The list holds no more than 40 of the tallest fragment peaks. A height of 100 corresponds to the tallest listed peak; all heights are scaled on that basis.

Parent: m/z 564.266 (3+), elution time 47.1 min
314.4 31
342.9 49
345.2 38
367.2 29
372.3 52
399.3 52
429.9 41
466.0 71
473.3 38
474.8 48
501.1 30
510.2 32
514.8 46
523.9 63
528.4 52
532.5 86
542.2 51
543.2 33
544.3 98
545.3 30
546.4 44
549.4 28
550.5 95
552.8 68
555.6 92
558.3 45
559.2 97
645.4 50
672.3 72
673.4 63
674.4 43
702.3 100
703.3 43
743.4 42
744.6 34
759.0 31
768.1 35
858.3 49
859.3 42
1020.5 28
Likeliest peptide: [+229.1629]-N[+0.9840]GAATGMDAIC[+57.0215]SHR
Probability correct: 0.95
PTMs: a TMT 6/10/11-plex tag on the N-terminus, deamidation on N1 and carbamidomethylation on C11
Elemental formula: C64[13C]4H112N21[15N]O24S2
Backbone bonds with an ion: 11 of 13
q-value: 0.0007
Order not shown by the fragments: G2-A3, S12-H13
Peak labels: 702.3: b6, 544.3: b4, 559.2: y4, 672.3: y5, 523.9: y9²⁺, 399.3: y3, 645.4: b5 or y12²⁺, 858.3: y7, 474.8: b8²⁺, 703.3: b6 13C, 743.4: y6, 429.9: y7²⁺, 345.2: b1, 473.3: b3, 510.2: b9²⁺, 759.0: b13²⁺, 545.3: b4 13C

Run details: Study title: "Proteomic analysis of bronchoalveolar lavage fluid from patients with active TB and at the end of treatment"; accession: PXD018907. This one is from Homo sapiens. Recorded for this sample: material: bronchoalveolar lavage fluid supernatant; mixed groups: active TB pretreatment and end of treatment in one TMT set; extract: albumin and IgG depleted, C18 StageTip fractionated peptides; fraction: fraction 3. Proteins were proteolysed with trypsin. Spectra were recorded on Orbitrap Fusion Lumos using CID fragmentation. Fragment masses are of low resolution, good to about 0.5 m/z.